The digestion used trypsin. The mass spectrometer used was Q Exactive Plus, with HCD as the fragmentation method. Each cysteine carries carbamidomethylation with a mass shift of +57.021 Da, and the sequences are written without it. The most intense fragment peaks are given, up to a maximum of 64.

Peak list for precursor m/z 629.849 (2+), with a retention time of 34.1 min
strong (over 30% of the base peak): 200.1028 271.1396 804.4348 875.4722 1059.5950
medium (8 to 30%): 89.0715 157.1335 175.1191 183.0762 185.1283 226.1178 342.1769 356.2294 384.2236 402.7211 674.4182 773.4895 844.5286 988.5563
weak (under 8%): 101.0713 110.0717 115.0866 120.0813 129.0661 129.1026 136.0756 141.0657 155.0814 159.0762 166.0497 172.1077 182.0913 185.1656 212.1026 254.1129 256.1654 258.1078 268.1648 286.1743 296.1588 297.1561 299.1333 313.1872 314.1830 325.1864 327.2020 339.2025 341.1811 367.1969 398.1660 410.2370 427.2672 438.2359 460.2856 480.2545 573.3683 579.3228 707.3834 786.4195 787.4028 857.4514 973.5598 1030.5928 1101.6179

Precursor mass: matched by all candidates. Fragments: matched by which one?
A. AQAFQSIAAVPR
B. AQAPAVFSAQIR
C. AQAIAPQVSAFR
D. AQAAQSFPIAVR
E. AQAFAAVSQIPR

AQAIAPQVSAFR (C). The matched b and y ions number 5 for A, 5 for B, 13 for C, 6 for D and 5 for E.

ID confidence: 0.99
Labelled peaks: 804.4348 = y7+ | 271.1396 = b3+ | 200.1028 = b2+ | 875.4722 = y8+ | 1059.5950 = y10+ | 183.0762 = b2-NH3+ | 988.5563 = y9+ | 402.7211 = y7++ | 175.1191 = y1+ | 384.2236 = b4+ | 226.1178 = int(PQ) | 185.1283 = int(AI) | 157.1335 = int(AI-CO) | 356.2294 = a4+ | 120.0813 = immonium F | 367.1969 = b4-NH3+ | 480.2545 = y4+ | 101.0713 = immonium Q | 297.1561 = int(APQ) | 325.1864 = int(PQV) | 579.3228 = y5+ | 707.3834 = y6+ | 256.1654 = int(AIA) | 254.1129 = b3-NH3+ | 172.1077 = a2+ | 787.4028 = y7-NH3+ | 410.2370 = int(IAPQ) | 313.1872 = int(QAI) | 438.2359 = y8++ | 182.0913 = b2-H2O+ | 786.4195 = y7-H2O+
Likely co-fragmented peptide: GTAGEAVTLTIAR [z=2] - 159.0762 = b2+ | 460.2856 = y4+ | 573.3683 = y5+ | 674.4182 = y6+ | 773.4895 = y7+ | 844.5286 = y8+ | 973.5598 = y9+ | 1030.5928 = y10+ | 1101.6179 = y11+